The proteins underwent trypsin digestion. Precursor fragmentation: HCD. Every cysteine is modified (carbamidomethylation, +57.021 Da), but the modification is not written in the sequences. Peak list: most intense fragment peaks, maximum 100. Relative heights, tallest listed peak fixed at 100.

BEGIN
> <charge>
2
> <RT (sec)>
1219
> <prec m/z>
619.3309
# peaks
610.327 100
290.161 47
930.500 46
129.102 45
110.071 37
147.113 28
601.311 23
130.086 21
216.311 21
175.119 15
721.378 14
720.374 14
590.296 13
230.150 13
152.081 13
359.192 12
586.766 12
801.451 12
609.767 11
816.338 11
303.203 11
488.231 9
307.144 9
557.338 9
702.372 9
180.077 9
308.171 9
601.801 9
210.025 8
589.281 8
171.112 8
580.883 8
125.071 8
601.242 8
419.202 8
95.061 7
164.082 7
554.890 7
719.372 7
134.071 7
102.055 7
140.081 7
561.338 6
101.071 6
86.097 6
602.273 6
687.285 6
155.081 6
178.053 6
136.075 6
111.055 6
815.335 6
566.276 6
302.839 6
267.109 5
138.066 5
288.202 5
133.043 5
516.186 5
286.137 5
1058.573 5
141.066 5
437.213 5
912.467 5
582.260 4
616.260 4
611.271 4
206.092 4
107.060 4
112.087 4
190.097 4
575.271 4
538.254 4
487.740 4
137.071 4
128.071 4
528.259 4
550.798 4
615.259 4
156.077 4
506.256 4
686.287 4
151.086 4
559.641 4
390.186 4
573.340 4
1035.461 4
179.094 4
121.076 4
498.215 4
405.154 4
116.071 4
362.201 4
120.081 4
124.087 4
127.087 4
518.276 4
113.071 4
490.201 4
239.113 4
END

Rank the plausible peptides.
[Acetyl]-HKEVEAAQGVK [90%]

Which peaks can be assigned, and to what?
| m/z | ion |
|---|---|
| 610.327 | precursor-H2O²⁺ |
| 290.161 | b2-H2O |
| 930.500 | y9 |
| 129.102 | y1-H2O |
| 110.071 | Imm-H |
| 147.113 | y1 |
| 130.086 | y1-NH3 |
| 152.081 | a1 |
| 801.451 | y8 |
| 303.203 | y3 |
| 488.231 | b9-NH3²⁺ |
| 702.372 | y7 |
| 180.077 | b1 |
| 308.171 | b2 |
| 419.202 | b3-H2O |
| 102.055 | Imm-E |
| 101.071 | Imm-Q |
| 1058.573 | y10 |
| 437.213 | b3 |
| 912.467 | y9-H2O |
| 487.740 | b9-H2O²⁺ |
| 573.340 | y6 |
| 518.276 | b4-H2O |

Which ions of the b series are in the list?
b1, b2 and b3.

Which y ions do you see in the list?
y1, y3, y6, y7, y8, y9 and y10.

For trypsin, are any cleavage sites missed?
Yes, 1; the enzyme did not cut after K2.